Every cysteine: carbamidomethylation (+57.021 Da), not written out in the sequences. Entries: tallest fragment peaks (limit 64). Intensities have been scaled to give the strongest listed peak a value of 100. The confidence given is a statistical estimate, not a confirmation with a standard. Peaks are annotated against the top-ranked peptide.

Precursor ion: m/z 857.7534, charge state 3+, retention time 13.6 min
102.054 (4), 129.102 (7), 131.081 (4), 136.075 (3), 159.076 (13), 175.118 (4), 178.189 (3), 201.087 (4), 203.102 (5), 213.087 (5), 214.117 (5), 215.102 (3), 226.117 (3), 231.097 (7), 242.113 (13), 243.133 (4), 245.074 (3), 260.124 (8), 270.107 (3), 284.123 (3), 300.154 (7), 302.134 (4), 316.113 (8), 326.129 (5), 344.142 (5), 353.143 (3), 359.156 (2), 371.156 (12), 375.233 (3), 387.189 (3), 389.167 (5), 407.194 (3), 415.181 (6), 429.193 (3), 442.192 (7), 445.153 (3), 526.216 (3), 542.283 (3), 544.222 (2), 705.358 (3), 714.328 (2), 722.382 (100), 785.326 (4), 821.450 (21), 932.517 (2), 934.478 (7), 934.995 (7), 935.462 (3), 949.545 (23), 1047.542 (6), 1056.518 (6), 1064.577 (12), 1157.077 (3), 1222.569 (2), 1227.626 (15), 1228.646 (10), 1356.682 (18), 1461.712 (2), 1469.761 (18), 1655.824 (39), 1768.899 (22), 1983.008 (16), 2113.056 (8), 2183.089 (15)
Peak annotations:
y1+ +R: 175.118
y3+ +SL: 375.233
y6+ +PYS: 722.382
y7+ +V: 821.450
y8+ +K: 949.545
y9+ +D: 1064.577
y10+ +Y: 1227.626
y11+ +E: 1356.682
y12+ +L: 1469.761
y14+ +GE: 1655.824
y15+ +L: 1768.899
y16++ +V: 934.478
y17+ +D: 1983.008
y18++ +E: 1056.518
y19+ +A: 2183.089
b2+ +TG: 159.076
b3+ +T: 260.124
b4+ +E: 389.167
y6-NH3+: 705.358
y8-NH3+: 932.517
y9-NH3+: 1047.542
b3-H2O+: 242.113
b4-H2O+: 371.156
b5-H2O+: 442.192
b8-H2O+: 785.326
a2+: 131.081
EA internal: 201.087
TE-CO internal: 203.102
TE-H2O internal: 213.087
DV internal: 215.102
TE internal: 231.097
EL internal: 243.133
TEA-H2O internal: 284.123
LGE internal: 300.154
TEA internal: 302.134
AED internal: 316.113
EDV internal: 344.142
GTEA internal: 359.156
YDK internal: 407.194
AEDV internal: 415.181
EAED internal: 445.153
imm. E: 102.054
imm. Y: 136.075
Leading candidate: TGTEAEDVLGELEYDKVPYSSLR, very high, 99%
Backbone bonds with an ion: 17 of 22
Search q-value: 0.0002
Precursor neutral mass: 2570.238 Da

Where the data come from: The digesting enzyme was trypsin. Recorded on Orbitrap Fusion Lumos.